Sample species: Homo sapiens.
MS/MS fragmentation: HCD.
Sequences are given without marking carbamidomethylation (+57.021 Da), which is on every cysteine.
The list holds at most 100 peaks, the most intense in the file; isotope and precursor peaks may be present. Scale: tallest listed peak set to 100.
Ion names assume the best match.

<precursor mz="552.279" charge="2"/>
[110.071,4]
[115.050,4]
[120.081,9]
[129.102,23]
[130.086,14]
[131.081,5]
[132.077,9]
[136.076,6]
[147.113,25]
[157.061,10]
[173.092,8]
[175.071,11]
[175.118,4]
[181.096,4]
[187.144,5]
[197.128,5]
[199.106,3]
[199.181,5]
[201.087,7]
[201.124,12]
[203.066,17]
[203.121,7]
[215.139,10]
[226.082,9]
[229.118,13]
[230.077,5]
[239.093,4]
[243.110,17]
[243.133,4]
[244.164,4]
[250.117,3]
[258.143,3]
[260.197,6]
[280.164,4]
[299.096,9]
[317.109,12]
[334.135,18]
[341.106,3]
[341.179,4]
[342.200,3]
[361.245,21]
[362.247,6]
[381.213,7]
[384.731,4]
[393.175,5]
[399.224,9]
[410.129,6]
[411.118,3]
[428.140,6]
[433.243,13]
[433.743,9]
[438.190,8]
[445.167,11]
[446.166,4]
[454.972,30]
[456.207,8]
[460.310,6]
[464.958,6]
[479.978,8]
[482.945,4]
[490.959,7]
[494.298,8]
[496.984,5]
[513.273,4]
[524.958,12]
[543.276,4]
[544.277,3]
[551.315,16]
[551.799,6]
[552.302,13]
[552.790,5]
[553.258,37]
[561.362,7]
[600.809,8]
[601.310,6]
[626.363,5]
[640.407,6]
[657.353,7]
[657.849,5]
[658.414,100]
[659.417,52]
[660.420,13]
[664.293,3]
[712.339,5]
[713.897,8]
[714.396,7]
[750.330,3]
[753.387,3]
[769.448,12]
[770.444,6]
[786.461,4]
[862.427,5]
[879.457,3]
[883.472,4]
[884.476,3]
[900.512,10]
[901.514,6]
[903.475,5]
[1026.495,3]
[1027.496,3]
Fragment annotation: 658.414 y6; 659.417 y6 isotope; 147.113 y1; 129.102 y1-H2O; 361.245 y3; 203.066 b2; 130.086 y1-NH3; 660.420 y6 2nd isotope; 317.109 b3; 769.448 y7-NH3; 445.167 b4; 175.071 a2; 900.512 y8; 299.096 b3-H2O; 399.224 PTVT internal; 561.362 y5; 901.514 y8 isotope; 362.247 y3 isotope; 260.197 y2; 460.310 y4; 770.444 y7-NH3 isotope; 640.407 y6-H2O; 428.140 b4-NH3; 543.276 parent-NH3++; 384.731 y7-H2O++
Match: SDNQPTVTIK isolated at M+1
Match confidence: probable
PTMs: none | Monoisotopic mass: 1101.5666 Da | From protein: Endoplasmic reticulum chaperone BiP (HSPA5, P11021) | Residues: 455-464 | Species: Homo sapiens | Observed mass: 1102.543 Da (M+1 peak) | Stretches of unproven order: S1-D2